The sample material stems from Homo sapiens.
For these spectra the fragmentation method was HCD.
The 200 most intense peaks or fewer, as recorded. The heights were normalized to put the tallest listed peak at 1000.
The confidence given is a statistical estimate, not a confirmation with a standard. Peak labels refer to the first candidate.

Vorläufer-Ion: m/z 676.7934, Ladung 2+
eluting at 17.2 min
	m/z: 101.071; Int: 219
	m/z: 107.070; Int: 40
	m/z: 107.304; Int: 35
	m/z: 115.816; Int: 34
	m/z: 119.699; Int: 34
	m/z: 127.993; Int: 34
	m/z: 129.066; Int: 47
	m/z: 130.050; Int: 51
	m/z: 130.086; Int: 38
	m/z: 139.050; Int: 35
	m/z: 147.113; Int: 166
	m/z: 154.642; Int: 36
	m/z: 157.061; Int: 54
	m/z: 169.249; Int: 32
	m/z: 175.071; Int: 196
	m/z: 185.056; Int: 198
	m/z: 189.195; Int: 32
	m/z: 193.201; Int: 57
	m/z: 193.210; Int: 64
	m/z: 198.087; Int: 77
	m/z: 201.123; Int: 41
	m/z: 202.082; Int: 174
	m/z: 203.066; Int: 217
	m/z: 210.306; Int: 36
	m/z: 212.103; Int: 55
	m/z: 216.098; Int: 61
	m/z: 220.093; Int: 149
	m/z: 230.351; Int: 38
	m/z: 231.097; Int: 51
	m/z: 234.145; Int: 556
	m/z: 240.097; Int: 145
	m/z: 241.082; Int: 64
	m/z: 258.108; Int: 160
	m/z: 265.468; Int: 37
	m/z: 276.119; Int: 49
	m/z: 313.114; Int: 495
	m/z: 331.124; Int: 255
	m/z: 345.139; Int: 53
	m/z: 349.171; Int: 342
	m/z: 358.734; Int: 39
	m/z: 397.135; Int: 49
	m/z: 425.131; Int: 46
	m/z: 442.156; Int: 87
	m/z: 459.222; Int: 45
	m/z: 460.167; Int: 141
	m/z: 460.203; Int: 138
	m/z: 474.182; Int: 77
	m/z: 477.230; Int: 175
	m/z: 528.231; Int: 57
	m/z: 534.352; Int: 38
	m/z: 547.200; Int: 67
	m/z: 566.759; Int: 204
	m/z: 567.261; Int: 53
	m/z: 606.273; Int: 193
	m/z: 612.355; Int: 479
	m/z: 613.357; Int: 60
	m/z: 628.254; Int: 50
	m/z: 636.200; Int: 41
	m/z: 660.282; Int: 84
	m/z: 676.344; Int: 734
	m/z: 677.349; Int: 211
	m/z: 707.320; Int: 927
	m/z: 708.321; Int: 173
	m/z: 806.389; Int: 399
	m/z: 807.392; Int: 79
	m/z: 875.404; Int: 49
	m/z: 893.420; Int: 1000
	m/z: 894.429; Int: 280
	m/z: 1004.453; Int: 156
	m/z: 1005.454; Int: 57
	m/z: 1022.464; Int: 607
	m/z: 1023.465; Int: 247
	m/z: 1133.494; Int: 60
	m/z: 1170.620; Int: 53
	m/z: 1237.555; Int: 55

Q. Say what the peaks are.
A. 147.113 y1 +K; 234.145 y2 +S; 349.171 y3 +D; 477.230 y4 +Q; 606.273 y5 +E; 707.320 y6 +T; 806.389 y7 +V; 893.420 y8 +S; 1022.464 y9 +E; 1237.555 y11 +SQ; 203.066 b2 +N[Deamidated]S; 331.124 b3 +Q; 460.167 b4 +E; 547.200 b5 +S; 130.086 y1-NH3; 459.222 y4-H2O; 460.203 y4-NH3; 875.404 y8-H2O; 1004.453 y9-H2O; 1133.494 y10-NH3; 566.759 y10-H2O 2+; 185.056 b2-H2O; 313.114 b3-H2O; 442.156 b4-H2O; 628.254 b6-H2O; 175.071 a2; 198.087 SQ-H2O internal; 201.123 VT internal; 216.098 SQ internal; 231.097 TE internal; 240.097 QE-H2O internal; 258.108 QE internal; 345.139 SQE internal; 474.182 TEQD internal; 101.071 imm Q; 567.261 y10-H2O 2+ iso1; 708.321 y6 iso1; 807.392 y7 iso1; 894.429 y8 iso1; 1005.454 y9-H2O iso1; 1023.465 y9 iso1

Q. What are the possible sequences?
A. N[Deamidated]SQESVTEQDSK - 99%

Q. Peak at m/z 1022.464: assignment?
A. The ion observed at m/z 1022.464 is y9. It represents the last 9 residues (ESVTEQDSK), charge 1+.

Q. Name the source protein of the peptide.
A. Immunoglobulin kappa constant (IGKC, P01834), residues 51 to 62; the same sequence is also encoded elsewhere (other genes: 1).

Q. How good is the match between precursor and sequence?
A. By calculation the m/z is 676.7942, which means an error of -1.2 ppm.

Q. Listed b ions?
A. b2, b3, b4 and b5.